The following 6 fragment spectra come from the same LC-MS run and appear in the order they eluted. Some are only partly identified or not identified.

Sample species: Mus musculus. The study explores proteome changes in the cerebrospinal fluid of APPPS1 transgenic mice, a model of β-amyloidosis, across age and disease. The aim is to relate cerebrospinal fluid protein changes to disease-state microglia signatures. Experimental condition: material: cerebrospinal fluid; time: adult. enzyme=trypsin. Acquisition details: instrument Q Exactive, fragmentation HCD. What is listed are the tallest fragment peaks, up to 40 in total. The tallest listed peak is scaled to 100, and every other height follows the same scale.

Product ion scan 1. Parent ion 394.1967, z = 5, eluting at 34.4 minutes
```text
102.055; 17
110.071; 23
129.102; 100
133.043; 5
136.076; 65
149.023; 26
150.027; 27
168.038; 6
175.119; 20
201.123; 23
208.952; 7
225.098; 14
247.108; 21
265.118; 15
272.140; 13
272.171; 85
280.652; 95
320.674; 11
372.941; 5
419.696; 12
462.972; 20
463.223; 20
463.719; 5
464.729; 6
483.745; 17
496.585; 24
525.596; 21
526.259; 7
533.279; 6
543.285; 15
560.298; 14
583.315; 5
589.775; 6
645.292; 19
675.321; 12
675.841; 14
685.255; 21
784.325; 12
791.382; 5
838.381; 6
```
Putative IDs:
1. VEYSHGEVVKYDC[Carbamidomethyl]KPR selected as M+1, 0.99
Fragment ions:
```text
102.055; 17 = imm. E
110.071; 23 = imm. H
129.102; 100 = unassigned
133.043; 5 = imm. C(cam)
136.076; 65 = imm. Y
149.023; 26 = unassigned
150.027; 27 = unassigned
168.038; 6 = unassigned
175.119; 20 = y1
201.123; 23 = a2
208.952; 7 = unassigned
225.098; 14 = int(SH)
247.108; 21 = unassigned
265.118; 15 = unassigned
272.140; 13 = y4-17(2+)
272.171; 85 = y2
280.652; 95 = y4(2+)
320.674; 11 = unassigned
372.941; 5 = unassigned
419.696; 12 = y6(2+)
462.972; 20 = unassigned
463.223; 20 = unassigned
463.719; 5 = unassigned
464.729; 6 = unassigned
483.745; 17 = y7(2+)
496.585; 24 = y12(3+)
525.596; 21 = y13(3+)
526.259; 7 = unassigned
533.279; 6 = y8(2+)
543.285; 15 = unassigned
560.298; 14 = y4
583.315; 5 = unassigned
589.775; 6 = unassigned
645.292; 19 = unassigned
675.321; 12 = y5
675.841; 14 = y11(2+)
685.255; 21 = unassigned
784.325; 12 = b7-18
791.382; 5 = unassigned
838.381; 6 = y6
```

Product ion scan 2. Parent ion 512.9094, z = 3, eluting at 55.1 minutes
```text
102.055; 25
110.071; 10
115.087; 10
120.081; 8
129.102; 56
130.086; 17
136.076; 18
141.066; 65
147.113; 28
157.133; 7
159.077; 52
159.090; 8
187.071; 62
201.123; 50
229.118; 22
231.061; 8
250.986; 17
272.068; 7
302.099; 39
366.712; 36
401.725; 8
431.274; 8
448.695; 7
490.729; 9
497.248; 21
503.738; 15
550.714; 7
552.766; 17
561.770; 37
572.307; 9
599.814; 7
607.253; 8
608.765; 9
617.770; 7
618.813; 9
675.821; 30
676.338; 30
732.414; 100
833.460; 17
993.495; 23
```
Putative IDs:
1. ADDLEC[Carbamidomethyl]TPGFQRK, 0.99
Fragment ions:
```text
102.055; 25 = imm. E
110.071; 10 = unassigned
115.087; 10 = unassigned
120.081; 8 = imm. F
129.102; 56 = y1-18
130.086; 17 = y1-17
136.076; 18 = unassigned
141.066; 65 = unassigned
147.113; 28 = y1
157.133; 7 = unassigned
159.077; 52 = a2
159.090; 8 = unassigned
187.071; 62 = b2
201.123; 50 = int(DL-28)
229.118; 22 = int(DL)
231.061; 8 = int(DD)
250.986; 17 = unassigned
272.068; 7 = unassigned
302.099; 39 = b3
366.712; 36 = y6(2+)
401.725; 8 = unassigned
431.274; 8 = y3
448.695; 7 = unassigned
490.729; 9 = unassigned
497.248; 21 = y8(2+)
503.738; 15 = unassigned
550.714; 7 = unassigned
552.766; 17 = y9-18(2+)
561.770; 37 = y9(2+)
572.307; 9 = unassigned
599.814; 7 = unassigned
607.253; 8 = unassigned
608.765; 9 = unassigned
617.770; 7 = unassigned
618.813; 9 = unassigned
675.821; 30 = y11(2+)
676.338; 30 = unassigned
732.414; 100 = y6
833.460; 17 = y7
993.495; 23 = y8
```

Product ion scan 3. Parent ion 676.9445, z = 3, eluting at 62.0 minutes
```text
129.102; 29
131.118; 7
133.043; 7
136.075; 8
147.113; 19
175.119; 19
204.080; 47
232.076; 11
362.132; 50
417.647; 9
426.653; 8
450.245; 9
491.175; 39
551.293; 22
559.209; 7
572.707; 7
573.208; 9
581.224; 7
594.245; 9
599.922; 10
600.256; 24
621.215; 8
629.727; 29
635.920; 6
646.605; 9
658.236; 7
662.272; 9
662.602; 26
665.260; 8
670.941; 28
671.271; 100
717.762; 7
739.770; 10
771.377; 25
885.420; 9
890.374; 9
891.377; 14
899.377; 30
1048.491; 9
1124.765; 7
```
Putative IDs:
1. C[Carbamidomethyl]APNNKEEYNGYTGAFR with a calcium ion in place of two protons (+37.947 Da); the site is not settled, 0.90
Fragment ions:
```text
129.102; 29 = unassigned
131.118; 7 = unassigned
133.043; 7 = a1
136.075; 8 = imm. Y
147.113; 19 = unassigned
175.119; 19 = y1
204.080; 47 = a2
232.076; 11 = b2
362.132; 50 = unassigned
417.647; 9 = b7-18(2+)
426.653; 8 = b7(2+)
450.245; 9 = y4
491.175; 39 = b8(2+)
551.293; 22 = y5
559.209; 7 = unassigned
572.707; 7 = b9(2+)
573.208; 9 = b9(2+) iso1
581.224; 7 = unassigned
594.245; 9 = unassigned
599.922; 10 = y15(3+)
600.256; 24 = unassigned
621.215; 8 = b10-17(2+)
629.727; 29 = b10(2+)
635.920; 6 = unassigned
646.605; 9 = unassigned
658.236; 7 = b11(2+)
662.272; 9 = unassigned
662.602; 26 = unassigned
665.260; 8 = unassigned
670.941; 28 = p-18(3+)
671.271; 100 = p-17(3+)
717.762; 7 = unassigned
739.770; 10 = b12(2+)
771.377; 25 = y7
885.420; 9 = y8
890.374; 9 = y15-18(2+)
891.377; 14 = unassigned
899.377; 30 = y15(2+)
1048.491; 9 = y9
1124.765; 7 = unassigned
```

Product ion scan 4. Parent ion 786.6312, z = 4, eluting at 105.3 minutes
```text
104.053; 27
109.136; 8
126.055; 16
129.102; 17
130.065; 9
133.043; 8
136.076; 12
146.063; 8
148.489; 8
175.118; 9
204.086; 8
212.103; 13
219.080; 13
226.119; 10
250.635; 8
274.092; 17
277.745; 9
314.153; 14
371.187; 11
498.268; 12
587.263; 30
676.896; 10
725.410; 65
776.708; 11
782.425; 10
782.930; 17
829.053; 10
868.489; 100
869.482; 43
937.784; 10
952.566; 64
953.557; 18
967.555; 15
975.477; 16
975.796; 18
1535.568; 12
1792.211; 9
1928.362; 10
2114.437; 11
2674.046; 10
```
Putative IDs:
1. MSLN[Deamidated]GQRGEC[Carbamidomethyl]WC[Carbamidomethyl]VNPNTGKPIQGAPTIR selected as M+1, 0.55
2. MSLNGQRGEC[Carbamidomethyl]WC[Carbamidomethyl]VN[Deamidated]PNTGKPIQGAPTIR selected as M+1, 0.25
3. something else, 0.20
Fragment ions for the leading candidate:
```text
104.053; 27 = imm. M
109.136; 8 = unassigned
126.055; 16 = unassigned
129.102; 17 = unassigned
130.065; 9 = unassigned
133.043; 8 = imm. C(cam)
136.076; 12 = unassigned
146.063; 8 = unassigned
148.489; 8 = unassigned
175.118; 9 = y1
204.086; 8 = unassigned
212.103; 13 = unassigned
219.080; 13 = b2
226.119; 10 = int(GAP)
250.635; 8 = unassigned
274.092; 17 = unassigned
277.745; 9 = unassigned
314.153; 14 = b3-18
371.187; 11 = unassigned
498.268; 12 = int(PNTGK)
587.263; 30 = unassigned
676.896; 10 = y13(2+)
725.410; 65 = y14(2+)
776.708; 11 = unassigned
782.425; 10 = y15(2+)
782.930; 17 = y15(2+) iso1
829.053; 10 = unassigned
868.489; 100 = unassigned
869.482; 43 = unassigned
937.784; 10 = y25(3+)
952.566; 64 = y9
953.557; 18 = unassigned
967.555; 15 = unassigned
975.477; 16 = y26(3+)
975.796; 18 = unassigned
1535.568; 12 = unassigned
1792.211; 9 = unassigned
1928.362; 10 = unassigned
2114.437; 11 = unassigned
2674.046; 10 = unassigned
```

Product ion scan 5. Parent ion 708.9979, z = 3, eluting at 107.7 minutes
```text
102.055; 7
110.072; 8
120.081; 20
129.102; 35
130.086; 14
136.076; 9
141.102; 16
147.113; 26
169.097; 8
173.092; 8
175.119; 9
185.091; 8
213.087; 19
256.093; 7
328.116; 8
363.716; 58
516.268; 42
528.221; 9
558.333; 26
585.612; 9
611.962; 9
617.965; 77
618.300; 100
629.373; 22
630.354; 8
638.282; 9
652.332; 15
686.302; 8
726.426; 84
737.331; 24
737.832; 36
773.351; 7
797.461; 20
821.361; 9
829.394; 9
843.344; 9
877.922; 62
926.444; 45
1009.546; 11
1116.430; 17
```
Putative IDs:
1. ASDPPLAPDDDPDAPAAQLAR with a sodium ion in place of a proton (+21.982 Da); the site is not settled, 0.90
Fragment ions:
```text
102.055; 7 = unassigned
110.072; 8 = unassigned
120.081; 20 = unassigned
129.102; 35 = unassigned
130.086; 14 = unassigned
136.076; 9 = unassigned
141.102; 16 = int(AP-28)
147.113; 26 = unassigned
169.097; 8 = int(AP)
173.092; 8 = unassigned
175.119; 9 = y1
185.091; 8 = int(DP-28)
213.087; 19 = int(DP)
256.093; 7 = b3-18
328.116; 8 = int(DDP)
363.716; 58 = y7(2+)
516.268; 42 = unassigned
528.221; 9 = unassigned
558.333; 26 = y5
585.612; 9 = unassigned
611.962; 9 = unassigned
617.965; 77 = y18(3+)
618.300; 100 = y18(3+) iso1
629.373; 22 = y6
630.354; 8 = unassigned
638.282; 9 = unassigned
652.332; 15 = b7
686.302; 8 = unassigned
726.426; 84 = y7
737.331; 24 = y14(2+)
737.832; 36 = y14(2+) iso1
773.351; 7 = unassigned
797.461; 20 = y8
821.361; 9 = unassigned
829.394; 9 = y16(2+)
843.344; 9 = unassigned
877.922; 62 = y17(2+)
926.444; 45 = y18(2+)
1009.546; 11 = y10
1116.430; 17 = b11
```

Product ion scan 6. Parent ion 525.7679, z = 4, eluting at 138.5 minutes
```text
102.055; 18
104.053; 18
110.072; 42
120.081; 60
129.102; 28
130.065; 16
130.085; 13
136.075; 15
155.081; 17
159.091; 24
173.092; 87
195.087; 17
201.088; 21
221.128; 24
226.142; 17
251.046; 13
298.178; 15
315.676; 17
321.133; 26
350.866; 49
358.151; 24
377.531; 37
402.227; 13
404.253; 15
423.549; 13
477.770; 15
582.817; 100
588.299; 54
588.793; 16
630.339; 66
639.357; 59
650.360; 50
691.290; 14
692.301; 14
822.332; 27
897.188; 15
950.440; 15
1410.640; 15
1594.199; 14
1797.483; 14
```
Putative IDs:
1. GHYFWMLNPFRPPSPPR selected as M+1, 0.90
Fragment ions:
```text
102.055; 18 = unassigned
104.053; 18 = imm. M
110.072; 42 = imm. H
120.081; 60 = imm. F
129.102; 28 = unassigned
130.065; 16 = unassigned
130.085; 13 = unassigned
136.075; 15 = imm. Y
155.081; 17 = unassigned
159.091; 24 = imm. W
173.092; 87 = unassigned
195.087; 17 = b2
201.088; 21 = unassigned
221.128; 24 = unassigned
226.142; 17 = unassigned
251.046; 13 = unassigned
298.178; 15 = unassigned
315.676; 17 = unassigned
321.133; 26 = unassigned
350.866; 49 = y9(3+)
358.151; 24 = b3
377.531; 37 = unassigned
402.227; 13 = unassigned
404.253; 15 = unassigned
423.549; 13 = unassigned
477.770; 15 = unassigned
582.817; 100 = y10(2+)
588.299; 54 = unassigned
588.793; 16 = unassigned
630.339; 66 = unassigned
639.357; 59 = y11(2+)
650.360; 50 = y6
691.290; 14 = b5
692.301; 14 = unassigned
822.332; 27 = b6
897.188; 15 = unassigned
950.440; 15 = unassigned
1410.640; 15 = unassigned
1594.199; 14 = unassigned
1797.483; 14 = unassigned
```